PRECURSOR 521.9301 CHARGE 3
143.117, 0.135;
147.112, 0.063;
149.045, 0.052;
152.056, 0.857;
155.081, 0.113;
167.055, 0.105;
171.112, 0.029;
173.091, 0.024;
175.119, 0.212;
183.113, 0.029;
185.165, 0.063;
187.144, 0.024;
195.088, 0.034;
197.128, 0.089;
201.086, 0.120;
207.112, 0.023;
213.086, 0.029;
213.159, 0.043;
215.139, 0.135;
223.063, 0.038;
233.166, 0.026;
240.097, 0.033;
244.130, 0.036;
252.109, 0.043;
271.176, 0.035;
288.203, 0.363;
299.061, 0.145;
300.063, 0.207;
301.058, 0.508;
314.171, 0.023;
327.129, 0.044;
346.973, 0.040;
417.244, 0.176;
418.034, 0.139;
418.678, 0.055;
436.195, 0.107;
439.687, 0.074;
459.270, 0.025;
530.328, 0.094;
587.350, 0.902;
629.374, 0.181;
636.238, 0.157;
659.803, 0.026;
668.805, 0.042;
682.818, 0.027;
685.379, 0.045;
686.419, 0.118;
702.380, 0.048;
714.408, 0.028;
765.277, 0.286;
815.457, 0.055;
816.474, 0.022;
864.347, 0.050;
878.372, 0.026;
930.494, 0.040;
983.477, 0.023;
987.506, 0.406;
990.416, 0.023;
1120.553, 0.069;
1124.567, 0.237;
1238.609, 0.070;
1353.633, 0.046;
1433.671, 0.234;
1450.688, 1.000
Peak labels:
m/z 175.12: y1
m/z 288.20: y2
m/z 417.24: y3
m/z 530.33: y4
m/z 587.35: y5
m/z 686.42: y6
m/z 815.46: y7
m/z 930.49: y8
m/z 987.51: y9
m/z 1124.57: y10
m/z 1238.61: y11
m/z 1353.63: y12
m/z 1450.69: y13
m/z 878.37: b8
m/z 439.69: b8++
m/z 271.18: y2-NH3
m/z 668.81: y12-NH3++
m/z 1433.67: y13-NH3
m/z 143.12: internal-GI-CO
m/z 171.11: internal-GI
m/z 195.09: internal-HG
m/z 213.09: internal-PD
m/z 252.11: internal-NH
m/z 327.13: internal-PDN
m/z 636.24: internal-PDNHGD
Peptide candidates: {"IPDNHGDEVGIEIR": "almost certain, 99%"}
Mods: none
Error: -0.3 ppm
Bonds covered: 13 of 13
Protein match: Regulator of nonsense transcripts 1 (smg-2, O76512)
Protein positions: 357-370

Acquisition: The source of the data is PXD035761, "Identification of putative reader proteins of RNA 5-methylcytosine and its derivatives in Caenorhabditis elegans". The origin of the sample is Caenorhabditis elegans. Sample details: material: whole worm lysate, RNA bait pulldown; time: gravid adult; medium: NGM plates with E. coli HB101. Protease for the digest: trypsin. Run on Q Exactive. The peak lists were processed by MaxQuant, which moves fragments of known charge to their 1+ m/z.